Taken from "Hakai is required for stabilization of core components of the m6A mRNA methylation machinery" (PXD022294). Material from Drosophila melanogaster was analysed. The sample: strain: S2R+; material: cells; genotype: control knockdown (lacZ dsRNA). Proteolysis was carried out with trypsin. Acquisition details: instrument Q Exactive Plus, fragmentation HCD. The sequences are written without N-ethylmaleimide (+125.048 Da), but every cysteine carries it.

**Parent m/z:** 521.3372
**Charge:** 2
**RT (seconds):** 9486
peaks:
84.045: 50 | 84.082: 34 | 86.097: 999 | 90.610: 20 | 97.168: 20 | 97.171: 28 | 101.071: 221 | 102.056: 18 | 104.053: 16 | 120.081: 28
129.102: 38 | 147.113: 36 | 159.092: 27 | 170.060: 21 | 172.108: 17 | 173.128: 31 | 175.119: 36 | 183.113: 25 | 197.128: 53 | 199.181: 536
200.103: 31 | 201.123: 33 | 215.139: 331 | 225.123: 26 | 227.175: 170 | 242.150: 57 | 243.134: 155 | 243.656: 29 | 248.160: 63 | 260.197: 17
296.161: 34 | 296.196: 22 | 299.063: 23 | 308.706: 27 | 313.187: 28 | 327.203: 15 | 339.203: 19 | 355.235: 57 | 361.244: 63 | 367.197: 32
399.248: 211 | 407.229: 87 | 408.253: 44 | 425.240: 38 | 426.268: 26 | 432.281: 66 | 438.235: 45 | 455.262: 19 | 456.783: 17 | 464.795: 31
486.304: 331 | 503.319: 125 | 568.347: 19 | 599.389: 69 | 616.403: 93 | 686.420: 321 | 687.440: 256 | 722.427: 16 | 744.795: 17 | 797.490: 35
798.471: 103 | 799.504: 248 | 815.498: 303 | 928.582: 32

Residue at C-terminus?
K = lysine.

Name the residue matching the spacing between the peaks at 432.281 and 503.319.
For a gap of 71.038, the match is alanine (A), with residue mass 71.037.

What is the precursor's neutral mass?
Evaluating 2 × (m/z − 1.00728) gives 1040.660 Da.

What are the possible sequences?
LLQALAALTK
Probability correct: 99%

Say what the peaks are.
86.10	Imm-L/I
199.18	a2
215.14	int(LT)
815.50	y8
687.44	y7
101.07	Imm-Q
399.25	y8-H2O²⁺
227.18	b2
503.32	y5
798.47	y8-NH3
616.40	y6
432.28	y4
248.16	y2
361.24	y3
355.24	b3
242.15	int(LQ)
197.13	int(LT-H2O)
84.05	Imm-Q-NH3
408.25	y8²⁺
129.10	y1-H2O
147.11	y1
797.49	y8-H2O
84.08	Imm-K-NH3
928.58	y9
200.10	int(QA)
464.80	y9²⁺
313.19	int(LQA)
308.71	y6²⁺
426.27	b4
172.11	int(QA-CO)
327.20	int(ALAA)
Likely also present: EIISLPTLR (2+), giving y1 175.12, b2 243.13, y4 486.30, y5 599.39, y6 686.42, y7 799.50